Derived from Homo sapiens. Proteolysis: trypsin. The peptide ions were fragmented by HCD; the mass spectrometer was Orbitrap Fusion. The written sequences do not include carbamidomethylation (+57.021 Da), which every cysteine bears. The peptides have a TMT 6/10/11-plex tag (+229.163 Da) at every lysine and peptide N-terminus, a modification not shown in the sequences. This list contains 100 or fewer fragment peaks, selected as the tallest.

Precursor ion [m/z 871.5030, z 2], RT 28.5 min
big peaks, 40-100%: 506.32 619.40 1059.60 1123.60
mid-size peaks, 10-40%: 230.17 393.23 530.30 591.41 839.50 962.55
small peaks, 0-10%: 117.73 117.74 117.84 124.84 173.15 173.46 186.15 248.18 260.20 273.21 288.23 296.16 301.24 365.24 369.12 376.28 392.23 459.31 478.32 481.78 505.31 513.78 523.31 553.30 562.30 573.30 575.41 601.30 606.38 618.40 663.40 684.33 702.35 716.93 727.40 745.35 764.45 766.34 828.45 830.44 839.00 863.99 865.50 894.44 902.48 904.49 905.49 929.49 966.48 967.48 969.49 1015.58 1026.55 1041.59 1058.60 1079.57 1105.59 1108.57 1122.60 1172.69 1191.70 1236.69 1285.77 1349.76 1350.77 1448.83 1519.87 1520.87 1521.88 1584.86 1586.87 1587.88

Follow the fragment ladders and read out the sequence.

Charge 2+ and m/z 871.5030 put the neutral mass of the precursor at 1740.991 Da.

From a start of water plus a proton (19.018), the y ions read from the C-terminal end:
y1 376.28: +357.26 = K(+229.16)
y2 523.31: +147.03 = M(+15.99)
y4 727.40: +204.09 = maybe F + G; order not shown
y5 828.45: +101.05 = T
y6 929.49: +101.04 = T
y7 1026.55: +97.06 = P
y8 1123.60: +97.05 = P
y9 1236.69: +113.09 = L/I
y10 1349.76: +113.07 = L/I
From the final y ion to the full peptide (MH+): 392.24 = Y with the terminal +229.16

b series read N-terminus first; origin at a proton (1.007):
b1 393.23: +392.22 = Y with the terminal +229.16
b2 506.32: +113.09 = L/I
b3 619.40: +113.08 = L/I

These singly charged ions give only part of the sequence: YLLPPTT[204.09 Da]M[Oxidation]K. Leu and Ile weigh the same, so both are written L.

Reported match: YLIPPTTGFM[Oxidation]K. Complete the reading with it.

GF accounts for the 204.09 gap (calc. 204.090).
The whole peptide comes to 1740.989 Da, against 1740.991 measured.

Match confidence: 99%
Identified fragments: 230.17 is intact tag, 296.16 is int. PPT, 365.24 is a1, 376.28 is y1, 393.23 is b1, 459.31 is y2-CH4SO, 478.32 is a2, 481.78 is y7-CH4SO++, 506.32 is b2, 513.78 is y7++, 523.31 is y2, 530.30 is y8-CH4SO++, 553.30 is y8-H2O++, 562.30 is y8++, 591.41 is a3, 601.30 is int. PPTTGF, 606.38 is y3-CH4SO, 619.40 is b3, 663.40 is y4-CH4SO, 727.40 is y4, 764.45 is y5-CH4SO, 828.45 is y5, 839.50 is p-CH4SO++, 865.50 is y6-CH4SO, 929.49 is y6, 962.55 is y7-CH4SO, 1026.55 is y7, 1059.60 is y8-CH4SO, 1105.59 is y8-H2O, 1123.60 is y8, 1172.69 is y9-CH4SO, 1236.69 is y9, 1285.77 is y10-CH4SO, 1349.76 is y10, 1350.77 is y10 isotope